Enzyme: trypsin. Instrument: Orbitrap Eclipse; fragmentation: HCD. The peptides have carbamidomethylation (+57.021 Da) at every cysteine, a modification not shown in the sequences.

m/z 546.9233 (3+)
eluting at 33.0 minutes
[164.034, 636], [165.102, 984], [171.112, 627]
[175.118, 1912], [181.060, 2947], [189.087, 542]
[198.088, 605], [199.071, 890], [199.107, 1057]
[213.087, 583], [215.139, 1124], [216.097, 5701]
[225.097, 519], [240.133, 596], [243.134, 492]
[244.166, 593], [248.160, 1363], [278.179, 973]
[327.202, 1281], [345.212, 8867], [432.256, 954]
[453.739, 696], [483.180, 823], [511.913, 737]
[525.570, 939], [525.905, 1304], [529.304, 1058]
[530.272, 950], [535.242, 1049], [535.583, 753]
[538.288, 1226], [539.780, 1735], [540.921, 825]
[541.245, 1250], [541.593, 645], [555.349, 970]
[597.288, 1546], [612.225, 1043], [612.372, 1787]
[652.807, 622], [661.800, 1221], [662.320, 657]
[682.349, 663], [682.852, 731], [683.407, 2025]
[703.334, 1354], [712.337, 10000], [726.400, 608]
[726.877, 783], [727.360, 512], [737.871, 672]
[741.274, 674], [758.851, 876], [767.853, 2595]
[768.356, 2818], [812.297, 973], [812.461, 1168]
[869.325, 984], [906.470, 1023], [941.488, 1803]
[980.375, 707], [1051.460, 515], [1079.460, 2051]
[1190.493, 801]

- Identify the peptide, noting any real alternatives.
  SQTEDHEEAGPLPTK (0.99)

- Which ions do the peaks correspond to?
  int(PT-CO)	171.11
b2-H2O	198.09
b2-NH3	199.07
int(PT)	199.11
b2	216.10
y2	248.16
y5^2	278.18
y3-H2O	327.20
y3	345.21
int(TEDH)	483.18
y10^2	539.78
parent-H2O^3	540.92
parent-NH3^3	541.25
y5	555.35
y11^2	597.29
y6	612.37
y12-H2O^2	652.81
y7	683.41
y13-H2O^2	703.33
y13^2	712.34
y14-NH3^2	767.85
y14-NH3^2+i	768.36
y9	941.49

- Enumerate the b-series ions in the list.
  b2.

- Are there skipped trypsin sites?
  No missed cleavages.

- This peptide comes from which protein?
  Transmembrane protein 59 (Tmem59, G3GTM1), residues 301 to 315; number of other genes with the same peptide: 2.